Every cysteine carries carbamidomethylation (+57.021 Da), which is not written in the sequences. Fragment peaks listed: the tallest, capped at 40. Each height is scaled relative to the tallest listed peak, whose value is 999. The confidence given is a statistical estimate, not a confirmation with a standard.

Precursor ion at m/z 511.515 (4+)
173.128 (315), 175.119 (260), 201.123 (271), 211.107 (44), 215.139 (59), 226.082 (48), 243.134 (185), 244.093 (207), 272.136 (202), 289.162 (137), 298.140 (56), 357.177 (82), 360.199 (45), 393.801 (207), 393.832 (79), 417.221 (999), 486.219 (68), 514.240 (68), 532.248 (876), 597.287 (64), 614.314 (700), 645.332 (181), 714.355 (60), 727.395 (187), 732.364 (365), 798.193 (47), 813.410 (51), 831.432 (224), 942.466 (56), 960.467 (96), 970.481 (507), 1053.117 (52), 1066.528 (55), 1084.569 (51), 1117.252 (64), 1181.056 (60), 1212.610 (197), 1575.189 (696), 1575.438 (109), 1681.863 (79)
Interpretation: KLEQDINELEVSLDGANR [near certain, 99%]
Formula: C85H143N25O33 | Calculated monoisotopic mass: 2042.0280 Da | Matched intensity: 79% | Cleavages seen: 12 of 17 | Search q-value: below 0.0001 | Measured neutral mass: 2042.031 Da | Order not fixed by the main ion series: K1-D5, N7-E8
Peaks accounted for:
173.128 315 SL-CO internal
175.119 260 y1
201.123 271 SL internal
211.107 44 ?
215.139 59 LE-CO internal
226.082 48 ?
243.134 185 LE internal
244.093 207 QD internal
272.136 202 y2-NH3
289.162 137 y2
298.140 56 ?
357.177 82 QDI internal
360.199 45 y3
393.801 207 ?
393.832 79 ?
417.221 999 y4
486.219 68 LEQD internal
514.240 68 y5-H2O
532.248 876 y5
597.287 64 b5-NH3
614.314 700 b5
645.332 181 y6
714.355 60 y7-H2O
727.395 187 b6
732.364 365 y7
798.193 47 ?
813.410 51 ?
831.432 224 y8
942.466 56 y9-H2O
960.467 96 y9
970.481 507 b8
1053.117 52 ?
1066.528 55 ?
1084.569 51 ?
1117.252 64 ?
1181.056 60 ?
1212.610 197 b10
1575.189 696 ?
1575.438 109 ?
1681.863 79 ?

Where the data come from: Source organism: Schistosoma mansoni. The sample: material: esophageal fragment; time: adult, 45 days after mouse infection. The enzyme used for digestion was trypsin.